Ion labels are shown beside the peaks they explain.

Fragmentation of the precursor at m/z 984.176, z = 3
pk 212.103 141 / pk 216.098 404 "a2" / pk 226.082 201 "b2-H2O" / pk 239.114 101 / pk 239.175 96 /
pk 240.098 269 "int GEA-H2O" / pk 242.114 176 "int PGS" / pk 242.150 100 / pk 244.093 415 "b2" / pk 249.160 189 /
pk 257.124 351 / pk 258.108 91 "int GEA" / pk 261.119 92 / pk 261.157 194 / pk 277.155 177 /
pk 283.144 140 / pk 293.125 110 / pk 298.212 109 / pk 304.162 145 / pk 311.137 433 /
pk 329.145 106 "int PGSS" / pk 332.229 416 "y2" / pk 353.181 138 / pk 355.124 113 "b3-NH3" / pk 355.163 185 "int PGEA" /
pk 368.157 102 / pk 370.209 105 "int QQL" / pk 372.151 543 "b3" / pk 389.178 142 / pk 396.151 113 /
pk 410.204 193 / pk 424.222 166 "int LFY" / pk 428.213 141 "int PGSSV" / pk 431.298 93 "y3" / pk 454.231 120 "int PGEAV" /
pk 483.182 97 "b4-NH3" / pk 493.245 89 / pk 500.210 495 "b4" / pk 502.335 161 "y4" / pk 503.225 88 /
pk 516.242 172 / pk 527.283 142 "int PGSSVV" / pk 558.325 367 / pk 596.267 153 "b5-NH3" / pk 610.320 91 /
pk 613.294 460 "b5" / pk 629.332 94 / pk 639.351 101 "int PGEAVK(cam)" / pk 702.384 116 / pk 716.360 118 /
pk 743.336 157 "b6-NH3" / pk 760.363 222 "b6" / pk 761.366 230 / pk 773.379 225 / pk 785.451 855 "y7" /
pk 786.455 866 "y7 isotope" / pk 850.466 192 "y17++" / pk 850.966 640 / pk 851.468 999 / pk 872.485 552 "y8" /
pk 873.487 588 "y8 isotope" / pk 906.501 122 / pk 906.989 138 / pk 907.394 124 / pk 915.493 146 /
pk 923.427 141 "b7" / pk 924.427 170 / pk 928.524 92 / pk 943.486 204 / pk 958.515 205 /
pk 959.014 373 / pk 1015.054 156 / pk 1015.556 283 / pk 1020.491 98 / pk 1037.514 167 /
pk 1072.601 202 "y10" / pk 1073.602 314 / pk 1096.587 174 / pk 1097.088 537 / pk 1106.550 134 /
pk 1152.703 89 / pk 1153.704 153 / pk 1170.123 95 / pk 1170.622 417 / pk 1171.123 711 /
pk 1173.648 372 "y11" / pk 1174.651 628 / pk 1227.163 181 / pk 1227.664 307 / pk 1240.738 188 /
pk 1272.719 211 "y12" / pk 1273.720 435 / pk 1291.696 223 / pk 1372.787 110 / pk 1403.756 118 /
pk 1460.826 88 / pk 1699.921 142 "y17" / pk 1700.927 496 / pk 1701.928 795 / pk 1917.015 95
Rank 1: NEQQLFYISQPGSSVVTSLSPGEAVK(cam)K, 0.70; or NEQQLFYISQPGSSVVTSLSPGEAVKK(cam), 0.05; or another sequence or form, 0.25

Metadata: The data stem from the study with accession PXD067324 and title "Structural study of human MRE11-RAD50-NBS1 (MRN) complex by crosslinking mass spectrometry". Material from Homo sapiens was analysed. Crosslinking mass spectrometry of purified recombinant human MRE11-RAD50-NBS1 (MRN) complex bound to DNA in the presence of ATM, to support cryo-EM structural models of DNA end sensing. One crosslinked gel sample was injected twice with two stepped collision energy settings. MRN (Expi293F) with 80 bp dsDNA, ATP and ATM crosslinked with BS3, SDS-PAGE, in-gel trypsin digestion, C18 StageTips; EASY-nLC 1200 55 cm C18 column, Orbitrap Exploris 480 DDA top10, stepped HCD; xiSEARCH crosslink search. Sample details: material: purified recombinant MRN complex with ATM and DNA; strain: Expi293F (expression host); treatment: BS3 crosslinking with 80 bp dsDNA, ATP and ATM; extract: in-gel trypsin digest. Protein cleavage by trypsin. The measurements were made on Orbitrap Exploris 480. The peak lists were processed by MaxQuant, which moves fragments of known charge to their 1+ m/z.